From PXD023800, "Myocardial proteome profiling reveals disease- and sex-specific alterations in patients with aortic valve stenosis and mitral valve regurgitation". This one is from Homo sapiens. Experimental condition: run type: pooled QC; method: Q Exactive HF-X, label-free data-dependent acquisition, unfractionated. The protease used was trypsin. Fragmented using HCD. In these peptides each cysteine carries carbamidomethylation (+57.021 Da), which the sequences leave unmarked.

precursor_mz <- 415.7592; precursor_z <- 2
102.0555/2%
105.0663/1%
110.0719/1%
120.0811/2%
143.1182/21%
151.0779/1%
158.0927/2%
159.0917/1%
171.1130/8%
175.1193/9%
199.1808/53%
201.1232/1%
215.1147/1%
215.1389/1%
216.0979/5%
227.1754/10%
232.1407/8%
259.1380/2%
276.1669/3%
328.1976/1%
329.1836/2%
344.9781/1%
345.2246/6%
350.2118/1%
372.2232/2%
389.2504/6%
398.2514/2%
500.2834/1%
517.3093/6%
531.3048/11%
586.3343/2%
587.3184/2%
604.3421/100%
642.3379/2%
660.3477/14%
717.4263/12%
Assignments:
- 175.1193: y1 +R
- 276.1669: y2 +T
- 389.2504: y3 +L
- 517.3093: y4 +Q
- 604.3421: y5 +S
- 717.4263: y6 +I
- 227.1754: b2 +LI
- 158.0927: y1-NH3
- 259.1380: y2-NH3
- 372.2232: y3-NH3
- 500.2834: y4-NH3
- 586.3343: y5-H2O
- 587.3184: y5-NH3
- 350.2118: y6-H2O^2
- 199.1808: a2
- 201.1232: int IS
- 215.1389: int LT
- 216.0979: int SQ
- 329.1836: int ISQ
Call: LISQLTR (prob. 0.99)
PTMs: none; Elemental formula: C36H67N11O11; Theoretical neutral mass: 829.5022 Da; Precursor error: +2.0 ppm; Backbone bonds with an ion: 6 of 6; Termini: one end was not made by the enzyme; Order not shown by the fragments: none